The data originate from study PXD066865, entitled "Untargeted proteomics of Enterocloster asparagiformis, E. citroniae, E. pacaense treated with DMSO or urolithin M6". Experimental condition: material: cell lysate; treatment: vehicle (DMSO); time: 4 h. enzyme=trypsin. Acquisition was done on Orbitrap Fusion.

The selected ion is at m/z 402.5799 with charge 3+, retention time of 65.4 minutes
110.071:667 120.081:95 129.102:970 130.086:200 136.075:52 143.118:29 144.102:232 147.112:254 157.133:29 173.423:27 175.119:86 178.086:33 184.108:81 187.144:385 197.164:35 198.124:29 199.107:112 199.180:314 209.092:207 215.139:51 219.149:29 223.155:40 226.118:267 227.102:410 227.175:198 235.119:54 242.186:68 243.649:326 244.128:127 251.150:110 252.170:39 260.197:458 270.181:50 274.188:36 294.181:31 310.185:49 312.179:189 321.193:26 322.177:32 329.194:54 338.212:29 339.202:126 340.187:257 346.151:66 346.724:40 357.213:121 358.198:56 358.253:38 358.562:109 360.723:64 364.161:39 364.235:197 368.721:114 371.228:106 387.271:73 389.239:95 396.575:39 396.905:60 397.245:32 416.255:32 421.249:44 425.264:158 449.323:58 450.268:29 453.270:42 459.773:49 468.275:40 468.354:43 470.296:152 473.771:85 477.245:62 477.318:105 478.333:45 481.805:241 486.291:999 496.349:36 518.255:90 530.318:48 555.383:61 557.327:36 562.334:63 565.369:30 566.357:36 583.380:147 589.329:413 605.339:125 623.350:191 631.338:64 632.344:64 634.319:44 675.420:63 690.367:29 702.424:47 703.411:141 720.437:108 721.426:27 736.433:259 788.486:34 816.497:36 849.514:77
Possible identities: {"DKLLLHPELK": "near certain, 99%"}
Calculated mass: 1204.7180 Da
Bond coverage: 9 of 9
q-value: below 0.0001
Measured neutral mass: 1204.718 Da
Residues whose order the peaks leave open: none
Peaks accounted for: 147.11: y1 | 260.20: y2 | 389.24: y3 | 486.29: y4 | 243.65: y4(2+) | 623.35: y5 | 312.18: y5(2+) | 736.43: y6 | 368.72: y6(2+) | 849.51: y7 | 425.26: y7(2+) | 481.81: y8(2+) | 364.24: y9(3+) | 244.13: b2 | 357.21: b3 | 470.30: b4 | 583.38: b5 | 720.44: b6 | 360.72: b6(2+) | 473.77: b8(2+) | 530.32: b9(2+) | 129.10: y1-H2O | 130.09: y1-NH3 | 242.19: y2-H2O | 371.23: y3-H2O | 605.34: y5-H2O | 416.26: y7-H2O(2+) | 226.12: b2-H2O | 227.10: b2-NH3 | 339.20: b3-H2O | 340.19: b3-NH3 | 453.27: b4-NH3 | 565.37: b5-H2O | 566.36: b5-NH3 | 702.42: b6-H2O | 703.41: b6-NH3 | 555.38: a5 | 396.58: precursor-H2O(3+) | 396.91: precursor-NH3(3+) | 199.18: int. LL-CO | 223.16: int. LH-CO | 227.18: int. LL | 235.12: int. HP | 251.15: int. LH | 346.15: int. HPE-H2O | 364.16: int. HPE | 468.35: int. KLLL | 477.25: int. LHPE | 477.32: int. LLLH | 110.07: imm. H